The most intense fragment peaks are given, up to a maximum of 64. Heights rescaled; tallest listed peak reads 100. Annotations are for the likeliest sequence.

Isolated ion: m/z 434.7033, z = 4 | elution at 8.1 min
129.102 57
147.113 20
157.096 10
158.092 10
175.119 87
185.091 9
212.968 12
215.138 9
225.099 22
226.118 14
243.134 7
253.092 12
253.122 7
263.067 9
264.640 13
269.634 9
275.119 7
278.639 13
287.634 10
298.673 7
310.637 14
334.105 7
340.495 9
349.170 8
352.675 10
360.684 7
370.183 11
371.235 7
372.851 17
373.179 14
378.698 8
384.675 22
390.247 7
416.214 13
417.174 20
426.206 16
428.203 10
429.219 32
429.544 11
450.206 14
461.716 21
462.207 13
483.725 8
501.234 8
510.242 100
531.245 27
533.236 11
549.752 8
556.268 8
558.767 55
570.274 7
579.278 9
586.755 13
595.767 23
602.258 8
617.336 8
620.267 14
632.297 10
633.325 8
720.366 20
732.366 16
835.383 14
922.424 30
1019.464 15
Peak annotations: y1 +R = 175.119; y3 +SK = 390.247; y5 +NE = 633.325; y6 +S = 720.366; y6^2+ = 360.684; y7 +D = 835.383; y8 +S = 922.424; y8^2+ = 461.716; y9 +P = 1019.464; y9^2+ = 510.242; y9^3+ = 340.495; y10^2+ +P = 558.767; y10^3+ = 372.851; b4 = 462.207; b5 +A = 533.236; b6 +S = 620.267; b6^2+ = 310.637; y1-NH3 = 158.092; y9-H2O^2+ = 501.234; y10-H2O^2+ = 549.752; b6-CH4SO = 556.268; b6-H2O = 602.258; internal SP-CO = 157.096; internal SP = 185.091; internal DM[Oxidation] = 263.067; internal DM[Oxidation]A = 334.105
Putative IDs: {"AKDM[Oxidation]ASPPSDSNESKR": 0.99}
Modifications: oxidation on M4 | Formula: C68H114N22O29S | Explained intensity: 49% | Backbone bonds with an ion: 10 of 15 | Protein match: SEC23-interacting protein (SEC23IP, A0AAA9TNE8) | Organism: Bos taurus | Observed mass: 1734.784 Da

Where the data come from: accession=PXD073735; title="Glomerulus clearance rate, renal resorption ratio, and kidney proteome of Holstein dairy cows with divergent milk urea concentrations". Origin (species): Bos taurus. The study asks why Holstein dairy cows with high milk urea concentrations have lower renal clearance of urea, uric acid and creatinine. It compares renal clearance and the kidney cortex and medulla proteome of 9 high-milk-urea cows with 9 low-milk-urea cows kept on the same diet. Sample details: strain: German Holstein; material: kidney cortex and medulla; medium: total mixed ration, 15% crude protein. Digestion of the proteins employed trypsin. Acquisition was done on Q Exactive HF.